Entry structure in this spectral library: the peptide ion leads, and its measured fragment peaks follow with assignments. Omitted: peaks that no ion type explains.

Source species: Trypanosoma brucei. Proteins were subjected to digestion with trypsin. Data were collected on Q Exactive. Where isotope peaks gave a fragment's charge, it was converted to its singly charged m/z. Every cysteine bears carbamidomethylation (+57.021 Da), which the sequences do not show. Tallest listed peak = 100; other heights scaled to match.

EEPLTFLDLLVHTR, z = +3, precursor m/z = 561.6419
102.056 | 20 [a1]
110.072 | 12 [imm. H]
120.081 | 38 [imm. F]
175.119 | 18 [y1]
183.150 | 90 [internal-PL-CO]
201.124 | 7 [internal-LD-CO]
207.117 | 11 [y3++]
211.145 | 39 [internal-PL]
215.139 | 8 [internal-LT]
221.129 | 45 [internal-TF-CO]
229.118 | 10 [internal-LD]
231.097 | 42 [a2]
241.082 | 22 [b2-H2O]
249.124 | 25 [internal-TF]
259.092 | 19 [b2]
276.168 | 16 [y2]
294.182 | 18 [internal-PLT-H2O]
312.192 | 34 [internal-PLT]
338.135 | 21 [b3-H2O]
376.186 | 10 [internal-FLD]
413.225 | 73 [y3]
512.296 | 94 [y4]
625.380 | 65 [y5]
687.372 | 24 [internal-PLTFLD]
738.463 | 64 [y6]
853.491 | 100 [y7]
966.576 | 88 [y8]
1113.642 | 43 [y9]
1214.693 | 76 [y10]
1327.775 | 11 [y11]
1406.816 | 14 [y12-H2O]
1424.822 | 14 [y12]
Probability: 0.99